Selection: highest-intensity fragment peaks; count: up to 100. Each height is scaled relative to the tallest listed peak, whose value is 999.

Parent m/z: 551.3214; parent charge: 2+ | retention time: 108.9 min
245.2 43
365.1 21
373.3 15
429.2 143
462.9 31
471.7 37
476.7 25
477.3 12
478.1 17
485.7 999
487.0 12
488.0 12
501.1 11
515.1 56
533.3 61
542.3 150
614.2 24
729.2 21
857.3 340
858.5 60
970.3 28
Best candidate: (tmt)-GVDLDQLL (99%)
Formula: C46[13C]4H85N10[15N]O16 | Theoretical neutral mass: 1100.6280 Da | Share of listed intensity explained: 30% | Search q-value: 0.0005 | Source protein: Small ribosomal subunit protein uS19 (RPS15, P62841) | Residues: 19-26 | Measured neutral mass: 1100.628 Da | Specificity: one end was not made by the enzyme | Stretches of unproven order: G1-D3
Explained peaks: {"501.1": "b3", "614.2": "b4", "729.2": "b5", "857.3": "b6", "970.3": "b7", "542.3": "precursor-H2O++", "858.5": "b6 iso1"}

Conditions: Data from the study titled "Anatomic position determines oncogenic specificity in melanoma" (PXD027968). Material from Homo sapiens was analysed. The study asks why CRKL amplification drives acral melanoma and identifies CRKL interaction partners by immunoprecipitation mass spectrometry. A melanoma cell line overexpressing V5-tagged CRKL was compared with one overexpressing untagged CRKL, with anti-V5 pull-downs in replicates combined into one TMT11-plex set. Cell lysis, anti-V5 immunoprecipitation on Protein G beads, on-bead trypsin/LysC digestion, TMT11-plex labelling, high-pH reversed-phase fractionation into 4 fractions; EASY-nLC 1200 with Orbitrap Fusion Lumos, MS3 SPS. Sample conditions: strain: WM3918; material: melanoma cells; genotype: CRKL overexpression; extract: anti-V5 immunoprecipitation; multiplexed groups: V5-tagged CRKL bait (6 replicates) and untagged CRKL control (5 replicates). Proteolysis: trypsin. Data were collected with CID fragmentation on Orbitrap Fusion Lumos. Expect fragment mass errors of up to 0.5 m/z.